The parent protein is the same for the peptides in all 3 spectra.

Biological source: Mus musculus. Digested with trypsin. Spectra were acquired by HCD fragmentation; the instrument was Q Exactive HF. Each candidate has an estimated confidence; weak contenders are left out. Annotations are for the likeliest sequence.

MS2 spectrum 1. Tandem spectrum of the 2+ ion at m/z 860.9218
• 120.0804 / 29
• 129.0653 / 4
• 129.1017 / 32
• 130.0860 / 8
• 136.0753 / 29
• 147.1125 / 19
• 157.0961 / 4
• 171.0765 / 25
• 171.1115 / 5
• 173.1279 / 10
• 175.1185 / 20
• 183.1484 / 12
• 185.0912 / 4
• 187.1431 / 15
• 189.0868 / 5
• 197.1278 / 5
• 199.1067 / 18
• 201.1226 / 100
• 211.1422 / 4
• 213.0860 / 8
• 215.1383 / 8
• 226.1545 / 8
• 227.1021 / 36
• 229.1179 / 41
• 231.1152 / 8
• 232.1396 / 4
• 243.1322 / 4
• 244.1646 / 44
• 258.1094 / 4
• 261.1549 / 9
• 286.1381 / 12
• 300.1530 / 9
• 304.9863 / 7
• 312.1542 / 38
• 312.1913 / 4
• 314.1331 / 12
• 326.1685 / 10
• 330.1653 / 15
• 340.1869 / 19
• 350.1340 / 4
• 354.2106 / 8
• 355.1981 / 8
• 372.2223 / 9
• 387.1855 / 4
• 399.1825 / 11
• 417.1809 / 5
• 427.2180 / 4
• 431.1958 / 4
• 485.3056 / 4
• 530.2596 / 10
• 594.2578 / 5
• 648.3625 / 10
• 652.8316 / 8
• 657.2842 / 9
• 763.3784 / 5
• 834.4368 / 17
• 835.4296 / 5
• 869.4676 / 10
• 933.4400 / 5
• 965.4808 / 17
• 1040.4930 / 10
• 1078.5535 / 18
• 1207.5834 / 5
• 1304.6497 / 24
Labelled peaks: 129.1017: y(1)-H2O, 130.0860: y(1)-NH3, 136.0753: immonium Y, 147.1125: y(1), 157.0961: int. SP-CO, 171.0765: int. TS-H2O, 185.0912: int. SP, 187.1431: int. IT-CO, 189.0868: int. TS, 197.1278: int. IT-H2O, 199.1067: int. PE-CO, 201.1226: a(2), 215.1383: int. IT, 226.1545: y(2)-H2O, 227.1021: int. PE, 229.1179: b(2), 243.1322: int. EL, 244.1646: y(2), 286.1381: int. TSP, 312.1542: b(3)-H2O, 314.1331: int. SPE, 330.1653: b(3), 340.1869: int. PEL, 350.1340: int. ADY, 354.2106: y(3)-H2O, 355.1981: y(3)-NH3, 372.2223: y(3), 399.1825: b(4)-H2O, 427.2180: int. SPEL, 431.1958: int. LMAD, 485.3056: y(4), 648.3625: y(5), 652.8316: y(11)++, 657.2842: int. PELMAD, 834.4368: y(7), 965.4808: y(8), 1078.5535: y(9), 1207.5834: y(10), 1304.6497: y(11)
Call: DITSPELMADYLQPK, high, 99%

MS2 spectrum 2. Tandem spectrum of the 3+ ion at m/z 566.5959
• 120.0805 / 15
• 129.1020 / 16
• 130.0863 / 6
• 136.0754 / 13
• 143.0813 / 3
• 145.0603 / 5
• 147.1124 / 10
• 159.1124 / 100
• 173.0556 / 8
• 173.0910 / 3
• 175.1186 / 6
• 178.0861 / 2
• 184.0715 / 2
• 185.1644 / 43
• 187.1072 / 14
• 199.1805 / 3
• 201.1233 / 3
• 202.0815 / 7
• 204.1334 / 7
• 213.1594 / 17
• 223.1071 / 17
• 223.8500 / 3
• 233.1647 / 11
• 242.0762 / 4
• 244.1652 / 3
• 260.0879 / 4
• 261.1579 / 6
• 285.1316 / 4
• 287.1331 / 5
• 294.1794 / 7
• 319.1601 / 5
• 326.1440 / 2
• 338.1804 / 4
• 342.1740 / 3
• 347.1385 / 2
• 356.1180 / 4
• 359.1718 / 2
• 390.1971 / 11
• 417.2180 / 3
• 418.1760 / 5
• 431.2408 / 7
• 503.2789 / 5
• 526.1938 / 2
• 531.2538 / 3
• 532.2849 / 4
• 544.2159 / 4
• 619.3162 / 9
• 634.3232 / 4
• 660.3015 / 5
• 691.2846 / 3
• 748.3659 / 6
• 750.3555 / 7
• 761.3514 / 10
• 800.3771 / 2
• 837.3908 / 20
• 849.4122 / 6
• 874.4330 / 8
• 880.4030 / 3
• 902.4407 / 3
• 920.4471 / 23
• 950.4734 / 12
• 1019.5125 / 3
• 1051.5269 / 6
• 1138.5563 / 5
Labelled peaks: 120.0805: immonium F, 129.1020: y(1)-H2O, 130.0863: y(1)-NH3, 145.0603: int. GS, 147.1124: y(1), 159.1124: a(2), 173.0556: int. DG, 184.0715: int. SN-H2O, 187.1072: b(2), 201.1233: int. LS, 202.0815: int. SN, 242.0762: int. DGS-H2O, 260.0879: int. DGS, 285.1316: int. HF, 294.1794: y(2), 326.1440: int. STH, 431.2408: y(3), 532.2849: y(4), 619.3162: y(5), 750.3555: y(6), 837.3908: y(7), 950.4734: y(8), 1051.5269: y(9), 1138.5563: y(10)
Call: SVDGSNSTLSMSTHFK, high, 99%

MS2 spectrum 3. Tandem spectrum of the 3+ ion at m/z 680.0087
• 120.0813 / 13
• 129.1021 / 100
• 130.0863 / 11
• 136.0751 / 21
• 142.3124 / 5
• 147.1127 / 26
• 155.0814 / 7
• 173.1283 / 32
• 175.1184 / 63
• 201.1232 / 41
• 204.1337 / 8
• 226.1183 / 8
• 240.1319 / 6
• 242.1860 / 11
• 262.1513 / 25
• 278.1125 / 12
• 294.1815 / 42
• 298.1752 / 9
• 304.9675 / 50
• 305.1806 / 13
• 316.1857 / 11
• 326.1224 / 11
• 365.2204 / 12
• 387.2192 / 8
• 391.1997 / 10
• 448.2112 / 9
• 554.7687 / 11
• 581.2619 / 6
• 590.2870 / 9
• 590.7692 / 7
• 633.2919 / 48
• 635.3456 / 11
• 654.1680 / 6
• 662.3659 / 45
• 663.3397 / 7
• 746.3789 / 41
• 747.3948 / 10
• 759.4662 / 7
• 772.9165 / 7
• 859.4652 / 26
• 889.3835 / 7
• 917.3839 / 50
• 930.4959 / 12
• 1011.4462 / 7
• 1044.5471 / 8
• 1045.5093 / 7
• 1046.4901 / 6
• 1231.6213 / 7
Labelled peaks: 136.0751: immonium Y, 175.1184: y(1), 240.1319: b(3)-NH3, 262.1513: y(2), 391.1997: y(3), 448.2112: y(4), 554.7687: b(10)++, 590.2870: b(11)++, 633.2919: y(6), 746.3789: y(7), 859.4652: y(8), 930.4959: y(9), 1044.5471: y(10)
Call: KAGHHQTAYNALLNAGESR, high, 99%

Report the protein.
Serine/threonine-protein kinase ATR (Atr, Q9JKK8).